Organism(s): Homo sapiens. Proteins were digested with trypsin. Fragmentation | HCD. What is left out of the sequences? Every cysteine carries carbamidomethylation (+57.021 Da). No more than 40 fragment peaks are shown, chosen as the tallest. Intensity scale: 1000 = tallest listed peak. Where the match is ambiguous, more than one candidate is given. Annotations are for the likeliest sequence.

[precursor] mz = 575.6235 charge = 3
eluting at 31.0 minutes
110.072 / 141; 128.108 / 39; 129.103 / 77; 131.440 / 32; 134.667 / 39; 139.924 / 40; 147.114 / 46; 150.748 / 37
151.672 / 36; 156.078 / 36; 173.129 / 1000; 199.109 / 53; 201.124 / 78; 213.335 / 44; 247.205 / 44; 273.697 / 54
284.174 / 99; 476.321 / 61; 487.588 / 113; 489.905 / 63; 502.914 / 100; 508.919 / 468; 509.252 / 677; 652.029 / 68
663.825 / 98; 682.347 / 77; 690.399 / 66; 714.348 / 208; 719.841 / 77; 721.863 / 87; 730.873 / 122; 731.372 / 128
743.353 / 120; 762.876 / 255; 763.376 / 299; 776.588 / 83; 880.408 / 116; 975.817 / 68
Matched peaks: y1 = 147.11, y2 = 284.17, y6 = 743.35, y7 = 880.41, y11^2 = 663.83, y12^2 = 714.35, y13^2 = 762.88, y13^3 = 508.92, b2 = 201.12, y1-18 = 129.10, y12-64^2 = 682.35, y13-64^2 = 730.87, a2 = 173.13, int PT = 199.11, imm(H) = 110.07, y13^3 iso1 = 509.25, y13-64^2 iso1 = 731.37, y13^2 iso1 = 763.38
Sequence: SIPTM(ox)LSVHAEQMHK
Match probability: 99%
Intensity explained: 77%
Backbone bonds with an ion: 7 of 14
Protein match: Mediator of RNA polymerase II transcription subunit 24 (MED24, O75448)
Organism: Homo sapiens
Residues the ladder does not order: S1-I2, M5-V8, A10-M13